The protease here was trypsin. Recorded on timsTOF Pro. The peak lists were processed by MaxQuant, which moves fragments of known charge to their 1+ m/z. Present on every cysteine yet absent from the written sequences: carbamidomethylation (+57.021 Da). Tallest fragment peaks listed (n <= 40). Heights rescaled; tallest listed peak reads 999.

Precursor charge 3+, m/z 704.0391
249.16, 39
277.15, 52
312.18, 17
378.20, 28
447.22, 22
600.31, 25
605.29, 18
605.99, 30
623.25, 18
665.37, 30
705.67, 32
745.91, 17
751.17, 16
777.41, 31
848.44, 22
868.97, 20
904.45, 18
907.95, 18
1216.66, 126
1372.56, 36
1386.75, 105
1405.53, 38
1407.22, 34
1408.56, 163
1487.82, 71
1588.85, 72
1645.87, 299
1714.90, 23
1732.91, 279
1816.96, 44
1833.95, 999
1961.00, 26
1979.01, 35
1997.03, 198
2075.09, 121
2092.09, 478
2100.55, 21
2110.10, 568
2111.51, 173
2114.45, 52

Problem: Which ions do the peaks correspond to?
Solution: [(312.18, "y2"), (777.41, "y6"), (848.44, "y7"), (1216.66, "y10"), (665.37, "y11++"), (1386.75, "y12"), (1487.82, "y13"), (1588.85, "y14"), (1645.87, "y15"), (1732.91, "y16"), (1833.95, "y17"), (1997.03, "y18"), (277.15, "b2"), (378.20, "b3"), (600.31, "y10-NH3++"), (1714.90, "y16-H2O"), (1816.96, "y17-NH3"), (1979.01, "y18-H2O"), (447.22, "b4-H2O"), (605.29, "b6-H2O"), (249.16, "a2"), (2110.10, "p")]

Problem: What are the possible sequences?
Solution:
1. IYTSGTTGLPK[Lactyl]AATINHHR	90%

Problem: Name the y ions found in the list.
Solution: y2, y6, y7, y10, y11, y12, y13, y14, y15, y16, y17 and y18.